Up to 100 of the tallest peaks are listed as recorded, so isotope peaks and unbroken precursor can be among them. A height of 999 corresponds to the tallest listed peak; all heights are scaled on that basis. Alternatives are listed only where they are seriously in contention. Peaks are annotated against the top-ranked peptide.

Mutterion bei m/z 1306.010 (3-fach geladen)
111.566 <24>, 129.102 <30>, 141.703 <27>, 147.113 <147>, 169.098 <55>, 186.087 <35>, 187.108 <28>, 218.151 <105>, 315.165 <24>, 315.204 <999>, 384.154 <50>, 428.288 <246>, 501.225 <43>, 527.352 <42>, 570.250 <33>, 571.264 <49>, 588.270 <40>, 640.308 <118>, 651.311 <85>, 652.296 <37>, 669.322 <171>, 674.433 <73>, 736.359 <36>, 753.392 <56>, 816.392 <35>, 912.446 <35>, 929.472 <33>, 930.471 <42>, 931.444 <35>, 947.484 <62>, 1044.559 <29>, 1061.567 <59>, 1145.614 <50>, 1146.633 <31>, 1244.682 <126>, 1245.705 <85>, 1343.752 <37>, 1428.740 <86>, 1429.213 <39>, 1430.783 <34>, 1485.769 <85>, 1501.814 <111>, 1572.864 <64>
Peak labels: 147.113 (y1 +K) | 218.151 (y2 +A) | 315.204 (y3 +P) | 428.288 (y4 +I) | 527.352 (y5 +V) | 674.433 (y6 +F) | 1145.614 (y10) | 1244.682 (y11 +V) | 1343.752 (y12 +V) | 1430.783 (y13 +S) | 1501.814 (y14 +A) | 1572.864 (y15 +A) | 1428.740 (y27 2+) | 187.108 (b2 +SV) | 588.270 (b6) | 947.484 (b9 +VFI) | 129.102 (y1-H2O) | 169.098 (b2-H2O) | 570.250 (b6-H2O) | 669.322 (b7-H2O) | 816.392 (b8-H2O) | 929.472 (b9-H2O) | 930.471 (b9-NH3) | 186.087 (int NA) | 315.165 (int SNI) | 640.308 (int PNNSNI)
Suggested sequence: SVNADTVFILPNNSNIIM(+15.99)AANQAASVVDEQVFVIPAK - highly likely
Formula: C173H279N45O56S | Share of listed intensity explained: 78% | Observed mass: 3915.008 Da

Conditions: The sample is from Bacillus subtilis subsp. subtilis str. 168. Conditions of this sample: strain: 168. The sample was digested using trypsin. The instrument used was Q Exactive.